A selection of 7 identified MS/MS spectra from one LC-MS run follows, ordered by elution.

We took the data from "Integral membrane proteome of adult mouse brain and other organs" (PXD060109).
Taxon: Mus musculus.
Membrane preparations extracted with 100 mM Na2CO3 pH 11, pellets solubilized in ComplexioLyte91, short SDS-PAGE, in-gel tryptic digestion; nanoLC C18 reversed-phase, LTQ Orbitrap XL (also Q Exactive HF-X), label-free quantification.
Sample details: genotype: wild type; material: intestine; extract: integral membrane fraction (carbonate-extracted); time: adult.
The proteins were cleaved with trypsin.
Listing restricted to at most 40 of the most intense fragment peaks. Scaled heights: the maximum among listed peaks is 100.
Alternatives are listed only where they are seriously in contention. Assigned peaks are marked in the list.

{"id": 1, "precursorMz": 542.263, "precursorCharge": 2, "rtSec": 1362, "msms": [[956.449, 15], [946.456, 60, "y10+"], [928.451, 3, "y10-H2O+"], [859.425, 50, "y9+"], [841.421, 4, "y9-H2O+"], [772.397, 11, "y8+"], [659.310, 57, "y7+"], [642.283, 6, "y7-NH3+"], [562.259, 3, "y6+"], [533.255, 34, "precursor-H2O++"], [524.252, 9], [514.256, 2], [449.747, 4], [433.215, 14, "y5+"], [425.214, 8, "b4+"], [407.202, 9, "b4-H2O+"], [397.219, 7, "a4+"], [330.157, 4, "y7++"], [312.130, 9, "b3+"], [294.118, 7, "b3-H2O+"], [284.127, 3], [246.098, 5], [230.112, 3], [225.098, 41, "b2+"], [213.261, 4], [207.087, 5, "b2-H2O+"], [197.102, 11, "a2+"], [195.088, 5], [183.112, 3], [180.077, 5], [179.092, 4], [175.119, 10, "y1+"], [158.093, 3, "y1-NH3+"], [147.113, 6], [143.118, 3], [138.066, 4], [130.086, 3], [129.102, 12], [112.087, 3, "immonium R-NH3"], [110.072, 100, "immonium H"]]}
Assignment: HSSLPEGGGSR - 0.99

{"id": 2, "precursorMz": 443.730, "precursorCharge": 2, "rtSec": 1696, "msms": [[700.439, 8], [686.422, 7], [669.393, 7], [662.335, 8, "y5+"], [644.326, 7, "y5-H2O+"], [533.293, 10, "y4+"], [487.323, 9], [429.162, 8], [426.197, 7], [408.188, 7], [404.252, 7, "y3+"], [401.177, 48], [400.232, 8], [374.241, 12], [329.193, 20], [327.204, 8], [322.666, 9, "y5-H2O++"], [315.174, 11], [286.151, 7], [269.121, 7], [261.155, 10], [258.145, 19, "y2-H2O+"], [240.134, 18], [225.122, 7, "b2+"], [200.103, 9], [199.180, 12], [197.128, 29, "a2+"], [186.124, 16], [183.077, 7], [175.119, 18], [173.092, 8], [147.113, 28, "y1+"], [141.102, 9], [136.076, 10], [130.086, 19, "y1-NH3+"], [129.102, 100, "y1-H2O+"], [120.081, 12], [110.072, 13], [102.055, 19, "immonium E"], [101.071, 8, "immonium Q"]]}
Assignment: [Gln->pyro-Glu]-QLEEKEK - 0.99

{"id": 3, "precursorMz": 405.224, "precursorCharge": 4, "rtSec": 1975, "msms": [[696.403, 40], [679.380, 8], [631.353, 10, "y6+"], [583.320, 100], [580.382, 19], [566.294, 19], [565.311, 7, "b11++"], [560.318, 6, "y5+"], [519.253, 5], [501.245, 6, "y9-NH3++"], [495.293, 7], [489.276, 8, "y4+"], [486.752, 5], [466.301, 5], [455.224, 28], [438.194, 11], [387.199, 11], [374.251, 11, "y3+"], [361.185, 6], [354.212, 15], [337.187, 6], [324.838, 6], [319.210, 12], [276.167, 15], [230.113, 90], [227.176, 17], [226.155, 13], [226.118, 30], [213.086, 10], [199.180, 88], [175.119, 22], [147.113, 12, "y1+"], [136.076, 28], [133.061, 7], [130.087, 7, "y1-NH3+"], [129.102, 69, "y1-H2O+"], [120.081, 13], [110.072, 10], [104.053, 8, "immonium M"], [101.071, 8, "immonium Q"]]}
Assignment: KVVATTQMQAADARK - 0.90

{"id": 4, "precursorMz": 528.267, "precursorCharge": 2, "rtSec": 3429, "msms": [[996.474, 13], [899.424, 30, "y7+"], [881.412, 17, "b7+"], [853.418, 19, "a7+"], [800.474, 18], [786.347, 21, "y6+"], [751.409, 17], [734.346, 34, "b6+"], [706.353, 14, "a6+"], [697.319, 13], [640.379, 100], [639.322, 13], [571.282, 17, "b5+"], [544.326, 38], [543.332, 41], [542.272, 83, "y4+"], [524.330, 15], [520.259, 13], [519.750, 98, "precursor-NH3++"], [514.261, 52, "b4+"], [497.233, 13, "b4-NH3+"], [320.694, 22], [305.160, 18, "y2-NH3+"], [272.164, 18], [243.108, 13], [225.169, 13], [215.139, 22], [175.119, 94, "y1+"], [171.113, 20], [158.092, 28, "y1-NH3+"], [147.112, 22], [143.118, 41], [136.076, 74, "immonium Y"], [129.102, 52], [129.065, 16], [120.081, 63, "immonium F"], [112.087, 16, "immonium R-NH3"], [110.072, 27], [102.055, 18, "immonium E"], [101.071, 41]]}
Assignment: RLEDGYFR - 0.99

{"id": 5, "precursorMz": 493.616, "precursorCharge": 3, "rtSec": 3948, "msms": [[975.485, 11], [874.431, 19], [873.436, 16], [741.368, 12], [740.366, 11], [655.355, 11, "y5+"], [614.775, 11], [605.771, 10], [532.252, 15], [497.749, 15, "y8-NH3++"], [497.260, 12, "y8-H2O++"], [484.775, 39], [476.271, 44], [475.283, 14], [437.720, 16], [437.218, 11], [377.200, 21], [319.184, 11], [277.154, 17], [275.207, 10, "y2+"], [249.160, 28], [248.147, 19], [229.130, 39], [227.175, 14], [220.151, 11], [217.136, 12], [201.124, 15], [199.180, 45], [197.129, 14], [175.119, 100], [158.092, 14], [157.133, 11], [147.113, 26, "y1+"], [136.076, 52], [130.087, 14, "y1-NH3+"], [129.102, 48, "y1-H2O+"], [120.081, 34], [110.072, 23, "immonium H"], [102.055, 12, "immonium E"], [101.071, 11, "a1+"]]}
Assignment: QLLLQEVENHKK - 0.90

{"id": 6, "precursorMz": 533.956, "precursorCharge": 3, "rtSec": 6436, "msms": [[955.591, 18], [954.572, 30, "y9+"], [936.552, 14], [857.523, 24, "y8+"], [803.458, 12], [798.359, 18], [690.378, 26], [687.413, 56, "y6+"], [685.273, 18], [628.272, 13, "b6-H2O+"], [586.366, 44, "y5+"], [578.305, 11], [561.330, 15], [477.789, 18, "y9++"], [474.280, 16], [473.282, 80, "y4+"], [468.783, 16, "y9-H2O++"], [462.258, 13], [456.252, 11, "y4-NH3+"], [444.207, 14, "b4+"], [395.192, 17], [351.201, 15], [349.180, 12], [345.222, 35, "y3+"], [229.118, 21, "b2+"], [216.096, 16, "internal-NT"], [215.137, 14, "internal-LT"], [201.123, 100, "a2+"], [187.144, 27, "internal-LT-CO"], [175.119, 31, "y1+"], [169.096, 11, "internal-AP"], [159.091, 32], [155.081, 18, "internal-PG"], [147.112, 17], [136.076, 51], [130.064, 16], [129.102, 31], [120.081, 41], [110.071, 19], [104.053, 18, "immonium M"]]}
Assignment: DLNTMAPGLTIQAVR - 0.99

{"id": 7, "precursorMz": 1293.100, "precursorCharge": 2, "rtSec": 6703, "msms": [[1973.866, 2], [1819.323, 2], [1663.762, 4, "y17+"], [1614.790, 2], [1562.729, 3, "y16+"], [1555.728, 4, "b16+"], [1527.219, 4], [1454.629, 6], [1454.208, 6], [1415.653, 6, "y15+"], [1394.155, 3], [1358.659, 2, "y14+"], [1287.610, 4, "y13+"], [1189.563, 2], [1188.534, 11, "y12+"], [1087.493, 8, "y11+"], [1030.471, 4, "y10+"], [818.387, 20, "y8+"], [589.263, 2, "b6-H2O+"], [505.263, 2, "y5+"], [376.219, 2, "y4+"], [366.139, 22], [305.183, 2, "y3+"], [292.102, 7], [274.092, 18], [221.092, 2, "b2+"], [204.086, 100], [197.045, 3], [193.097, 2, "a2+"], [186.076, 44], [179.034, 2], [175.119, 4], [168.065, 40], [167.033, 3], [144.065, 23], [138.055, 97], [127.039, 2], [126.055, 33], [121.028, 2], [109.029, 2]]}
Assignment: GYEASVDSLTFGAVTGPDPSEEAGTK - 0.99